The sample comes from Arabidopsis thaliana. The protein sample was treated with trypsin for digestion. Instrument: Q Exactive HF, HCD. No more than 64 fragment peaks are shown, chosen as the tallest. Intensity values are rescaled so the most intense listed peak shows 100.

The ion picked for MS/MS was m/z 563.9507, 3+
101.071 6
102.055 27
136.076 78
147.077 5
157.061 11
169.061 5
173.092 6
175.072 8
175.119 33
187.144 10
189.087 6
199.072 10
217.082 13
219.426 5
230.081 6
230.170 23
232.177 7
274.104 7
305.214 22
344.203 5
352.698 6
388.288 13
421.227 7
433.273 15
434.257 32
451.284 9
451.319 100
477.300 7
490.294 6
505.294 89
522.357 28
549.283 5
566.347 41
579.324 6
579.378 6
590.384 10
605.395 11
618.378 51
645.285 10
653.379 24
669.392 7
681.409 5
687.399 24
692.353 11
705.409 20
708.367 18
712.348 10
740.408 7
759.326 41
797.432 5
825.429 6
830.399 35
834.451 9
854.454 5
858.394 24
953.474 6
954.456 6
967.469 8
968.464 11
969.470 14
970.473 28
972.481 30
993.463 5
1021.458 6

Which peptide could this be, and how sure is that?
#1 (+42.01)-STREENVYM(+15.99)AK(+304.21) (99%)

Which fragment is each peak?
- a1, 102.055
- Y immonium, 136.076
- intact tag, 305.214
- y1, 451.319
- y2, 522.357
- y3-CH4SO, 605.395
- b5, 645.285
- y3, 669.392
- b6, 759.326
- a7, 830.399
- b7, 858.394
- a8, 993.463
- b8, 1021.458

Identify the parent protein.
14-3-3-like protein GF14 psi (GRF3, P42644), residues 2 to 12 (not unique: other genes encoding it, 1).

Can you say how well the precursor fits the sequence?
By calculation the m/z is 563.9528, which means an error of -3.6 ppm.